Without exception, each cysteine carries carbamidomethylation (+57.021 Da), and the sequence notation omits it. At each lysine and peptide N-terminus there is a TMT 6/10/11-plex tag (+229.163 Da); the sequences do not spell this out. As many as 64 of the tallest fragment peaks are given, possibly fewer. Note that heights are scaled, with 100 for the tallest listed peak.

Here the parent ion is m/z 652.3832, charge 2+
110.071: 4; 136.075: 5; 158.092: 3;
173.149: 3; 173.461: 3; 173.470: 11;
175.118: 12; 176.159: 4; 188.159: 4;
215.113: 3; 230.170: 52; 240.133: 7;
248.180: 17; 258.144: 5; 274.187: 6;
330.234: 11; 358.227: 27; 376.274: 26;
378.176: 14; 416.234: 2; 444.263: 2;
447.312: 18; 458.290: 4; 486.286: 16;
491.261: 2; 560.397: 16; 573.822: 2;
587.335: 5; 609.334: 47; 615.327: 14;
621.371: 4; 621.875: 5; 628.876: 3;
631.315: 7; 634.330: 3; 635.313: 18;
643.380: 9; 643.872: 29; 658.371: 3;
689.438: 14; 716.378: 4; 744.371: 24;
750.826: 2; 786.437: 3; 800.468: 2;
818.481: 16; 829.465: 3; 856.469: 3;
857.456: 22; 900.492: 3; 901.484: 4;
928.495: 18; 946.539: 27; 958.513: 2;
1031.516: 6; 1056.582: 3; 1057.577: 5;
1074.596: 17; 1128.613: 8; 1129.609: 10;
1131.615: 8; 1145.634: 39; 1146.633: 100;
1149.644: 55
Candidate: QQEELAK [99%]
Mass error: -2.3 ppm; Bonds covered: 6 of 6; Precursor neutral mass: 1302.752 Da; Residues the ladder does not order: none
Ions assigned:
230.170	intact tag
330.234	a1
358.227	b1
376.274	y1
447.312	y2
458.290	a2
486.286	b2
560.397	y3
587.335	a3
615.327	b3
643.380	parent-18^2+
643.872	parent-17^2+
689.438	y4
716.378	a4
744.371	b4
800.468	y5-18
818.481	y5
829.465	a5
857.456	b5
900.492	a6
928.495	b6
946.539	y6

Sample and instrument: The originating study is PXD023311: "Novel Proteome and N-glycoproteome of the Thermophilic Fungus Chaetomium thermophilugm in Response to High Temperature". The origin of the sample is Thermochaetoides thermophila. Sample details: strain: CGMCC 3.17990; material: mycelium; medium: CCM medium; time: 3 days growth; temperature: 30, 50 and 55 °C mixed in one TMT set; fraction: 5. Protease used: trypsin. Mass spectrometer: Q Exactive Plus. Fragmentation method: HCD.